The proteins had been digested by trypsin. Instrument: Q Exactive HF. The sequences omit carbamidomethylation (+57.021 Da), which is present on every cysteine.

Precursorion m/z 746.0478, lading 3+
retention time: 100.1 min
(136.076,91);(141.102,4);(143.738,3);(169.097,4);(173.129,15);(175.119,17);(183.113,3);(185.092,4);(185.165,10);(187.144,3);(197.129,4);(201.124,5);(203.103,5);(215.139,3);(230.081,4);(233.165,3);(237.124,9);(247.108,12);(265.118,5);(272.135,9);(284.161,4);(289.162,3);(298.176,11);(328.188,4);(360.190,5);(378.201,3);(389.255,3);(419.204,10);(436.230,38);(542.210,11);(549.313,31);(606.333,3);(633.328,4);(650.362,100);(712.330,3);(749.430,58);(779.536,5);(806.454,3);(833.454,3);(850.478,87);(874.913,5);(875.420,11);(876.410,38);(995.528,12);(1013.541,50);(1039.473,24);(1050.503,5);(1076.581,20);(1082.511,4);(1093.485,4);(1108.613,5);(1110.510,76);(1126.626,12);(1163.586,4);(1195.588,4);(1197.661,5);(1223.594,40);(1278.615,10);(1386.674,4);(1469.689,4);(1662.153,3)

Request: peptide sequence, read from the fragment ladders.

Precursor m/z = 746.0478, charge = 3+, neutral mass = 2235.122 Da.

y ladder as read from the C-terminus, with water plus a proton (19.018) as the base:
y1 175.119: +156.101 = R
y2 289.162: +114.043 = N
y3 436.230: +147.068 = F
y4 549.313: +113.083 = L/I
y5 650.362: +101.049 = T
y6 749.430: +99.068 = V
y7 850.478: +101.048 = T
y8 1013.541: +163.063 = Y
y9 1126.626: +113.085 = L/I
y10 1197.661: +71.035 = A
The last y ion falls 1038.47 short of MH+, which corresponds to a stretch that the mass alone does not identify

b series from the N-terminal end, starting value H+ (1.007):
b? 389.255: +388.248 = a stretch that the mass alone does not identify
b? 633.328: +244.073 = a gap that may be D + E, or M(+15.99) + P (this step gives no order)
b? 876.410: +243.082 = a gap that may be D + Q, or E + N, or G + W (this step gives no order)
b? 1039.473: +163.063 = Y
b? 1110.510: +71.037 = A
b? 1223.594: +113.084 = L/I

That gives {388.248}{244.073}{243.082}YALYTVTLFNR; these steps do not settle the rest. L stands for leucine or isoleucine, which have the same mass.

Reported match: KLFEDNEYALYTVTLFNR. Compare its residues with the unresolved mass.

388.248 Da is KLF, whose residues add up to 388.247.
244.073 Da is ED, whose residues add up to 244.070.
243.082 Da is NE, whose residues add up to 243.086.
Whole peptide: calculated 2235.121 Da, measured 2235.122.

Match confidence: 0.99
Identified fragments: y1+ at 175.12, y2+ at 289.16, y3+ at 436.23, y4+ at 549.31, y5+ at 650.36, y6+ at 749.43, y7+ at 850.48, y8+ at 1013.54, y9+ at 1126.63, y10+ at 1197.66, b3+ at 389.26, b5+ at 633.33, b7+ at 876.41, b8+ at 1039.47, b9+ at 1110.51, b10+ at 1223.59, y2-NH3+ at 272.14, y3-NH3+ at 419.20, y7-NH3+ at 833.45, y8-H2O+ at 995.53, y9-H2O+ at 1108.61, b9-NH3+ at 1093.49, b12-H2O+ at 1469.69, a9+ at 1082.51, internal TV-CO at 173.13, internal TV-H2O at 183.11, internal TL-CO at 187.14, internal TL-H2O at 197.13, internal TV at 201.12, internal TL at 215.14, internal YT-CO at 237.12, internal YT-H2O at 247.11, internal YT at 265.12, internal LYT-H2O at 360.19, internal LYT at 378.20, Y immonium at 136.08